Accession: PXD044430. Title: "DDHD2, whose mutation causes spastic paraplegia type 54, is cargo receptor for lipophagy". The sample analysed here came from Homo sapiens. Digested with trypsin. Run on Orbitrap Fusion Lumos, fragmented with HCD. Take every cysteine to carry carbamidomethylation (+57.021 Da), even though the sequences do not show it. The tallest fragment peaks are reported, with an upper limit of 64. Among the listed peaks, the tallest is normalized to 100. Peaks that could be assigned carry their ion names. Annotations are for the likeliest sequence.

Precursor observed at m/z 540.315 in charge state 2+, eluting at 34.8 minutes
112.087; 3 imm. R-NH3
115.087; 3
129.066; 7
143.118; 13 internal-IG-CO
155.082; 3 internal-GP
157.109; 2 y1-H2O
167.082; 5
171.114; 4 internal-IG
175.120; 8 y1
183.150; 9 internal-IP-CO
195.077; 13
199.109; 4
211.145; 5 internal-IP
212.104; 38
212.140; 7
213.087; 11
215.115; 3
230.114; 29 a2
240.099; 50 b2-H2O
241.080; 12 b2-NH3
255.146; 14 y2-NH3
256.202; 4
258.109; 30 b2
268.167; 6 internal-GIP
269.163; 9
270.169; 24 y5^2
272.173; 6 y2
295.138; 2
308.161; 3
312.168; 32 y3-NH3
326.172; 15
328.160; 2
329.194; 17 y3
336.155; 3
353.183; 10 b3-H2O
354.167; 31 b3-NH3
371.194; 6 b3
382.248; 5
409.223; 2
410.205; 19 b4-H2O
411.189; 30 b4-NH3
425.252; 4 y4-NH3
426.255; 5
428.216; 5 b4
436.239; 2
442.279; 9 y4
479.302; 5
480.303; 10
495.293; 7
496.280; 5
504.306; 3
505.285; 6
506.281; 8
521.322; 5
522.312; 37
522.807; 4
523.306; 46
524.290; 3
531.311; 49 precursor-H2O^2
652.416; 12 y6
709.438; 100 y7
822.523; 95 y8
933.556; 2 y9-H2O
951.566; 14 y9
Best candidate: QEIGIPLGPR
Probability correct: 0.99
Modifications: none; Formula: C48H82N14O14; Calculated mass: 1078.6135 Da; Explained intensity: 70%; Cleavages seen: 9 of 9; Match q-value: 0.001; Protein: Triacylglycerol hydrolase DDHD2 (DDHD2, O94830); Protein's organism: Homo sapiens; Precursor neutral mass: 1078.615 Da; Order not shown by the fragments: none